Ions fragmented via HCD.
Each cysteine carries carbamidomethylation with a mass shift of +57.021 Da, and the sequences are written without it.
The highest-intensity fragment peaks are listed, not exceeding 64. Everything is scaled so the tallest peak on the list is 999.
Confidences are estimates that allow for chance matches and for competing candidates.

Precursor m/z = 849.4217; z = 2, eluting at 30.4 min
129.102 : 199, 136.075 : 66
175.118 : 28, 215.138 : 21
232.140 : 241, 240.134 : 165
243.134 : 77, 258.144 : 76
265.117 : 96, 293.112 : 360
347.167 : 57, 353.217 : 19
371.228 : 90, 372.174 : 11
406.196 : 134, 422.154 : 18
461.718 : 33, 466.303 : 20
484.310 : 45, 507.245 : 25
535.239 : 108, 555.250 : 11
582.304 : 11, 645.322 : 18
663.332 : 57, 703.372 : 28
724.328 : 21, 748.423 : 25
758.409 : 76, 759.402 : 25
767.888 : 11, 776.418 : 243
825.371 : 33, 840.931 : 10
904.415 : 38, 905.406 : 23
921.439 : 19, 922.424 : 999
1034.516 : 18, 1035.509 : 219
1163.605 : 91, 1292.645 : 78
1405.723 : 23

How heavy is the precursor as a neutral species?
Take the m/z, subtract 1.00728, multiply what remains by 2, and you get 1696.829 Da.

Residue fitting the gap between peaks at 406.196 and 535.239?
Subtraction gives 129.043, which matches the residue mass of glutamate (E) (129.043).

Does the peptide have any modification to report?
Yes. Reportable: deamidation on N12.

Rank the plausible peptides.
YEIEKIPTTFEN[+0.9840]GR (confident)

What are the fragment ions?
mz,ion
922.424,y8
293.112,b2
776.418,b6
232.140,y2
1035.509,y9
240.134,int. EK-H2O
406.196,b3
535.239,b4
265.117,a2
1163.605,y10
371.228,int. IEK
1292.645,y11
243.134,int. EI
258.144,int. EK
758.409,b6-H2O
136.075,Imm-Y
347.167,y3
663.332,b5
484.310,int. IEKI
904.415,y8-H2O
461.718,y8^2
825.371,y7
175.118,y1
703.372,y12^2
507.245,a4
748.423,a6
905.406,y8-NH3
1405.723,y12
215.138,int. EI-CO
724.328,y6
353.217,int. IEK-H2O
645.322,b5-H2O
767.888,y13^2
582.304,y10^2
372.174,int. EIE

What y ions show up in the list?
y1, y2, y3, y6, y7, y8, y9, y10, y11, y12 and y13.